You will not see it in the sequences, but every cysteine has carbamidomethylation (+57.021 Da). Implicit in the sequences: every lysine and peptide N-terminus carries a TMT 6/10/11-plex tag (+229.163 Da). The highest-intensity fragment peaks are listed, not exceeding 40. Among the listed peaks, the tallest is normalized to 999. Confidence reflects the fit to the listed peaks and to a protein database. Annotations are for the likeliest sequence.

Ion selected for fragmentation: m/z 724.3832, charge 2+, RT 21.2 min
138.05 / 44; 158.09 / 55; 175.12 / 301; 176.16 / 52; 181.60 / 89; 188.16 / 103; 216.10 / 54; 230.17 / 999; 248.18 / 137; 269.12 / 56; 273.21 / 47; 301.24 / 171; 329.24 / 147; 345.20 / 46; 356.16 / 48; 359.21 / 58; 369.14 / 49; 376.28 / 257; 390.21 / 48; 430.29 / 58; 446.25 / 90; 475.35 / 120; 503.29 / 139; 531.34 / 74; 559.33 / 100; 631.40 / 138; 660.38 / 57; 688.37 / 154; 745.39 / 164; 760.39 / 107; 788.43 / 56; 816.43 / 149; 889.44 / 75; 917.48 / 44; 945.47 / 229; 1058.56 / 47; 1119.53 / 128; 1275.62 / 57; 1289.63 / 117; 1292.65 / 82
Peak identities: 158.09 = y1-NH3, 175.12 = y1, 216.10 = internal SQ, 230.17 = whole tag, 301.24 = a1, 329.24 = b1, 390.21 = y3, 430.29 = b2, 503.29 = y4, 531.34 = a3, 559.33 = b3, 660.38 = a4, 688.37 = b4, 745.39 = b5, 760.39 = y7, 788.43 = a6, 816.43 = b6, 889.44 = y8, 917.48 = a7, 945.47 = b7, 1058.56 = b8, 1119.53 = y10
Interpretation: VTEEGAELSQR (confidence 99%)
Elemental formula: C57[13C]4H103N16[15N]O23
Matched intensity: 68%
Backbone bonds with an ion: 9 of 10
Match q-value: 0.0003
Protein: A-kinase anchoring protein 9 (Akap9, A0A0G2K548)
Species: Rattus norvegicus

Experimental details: Species: Rattus norvegicus. Conditions of this sample: material: whole brain. Protein digestion was performed with trypsin. MS2 spectra: HCD, acquired on Orbitrap Fusion.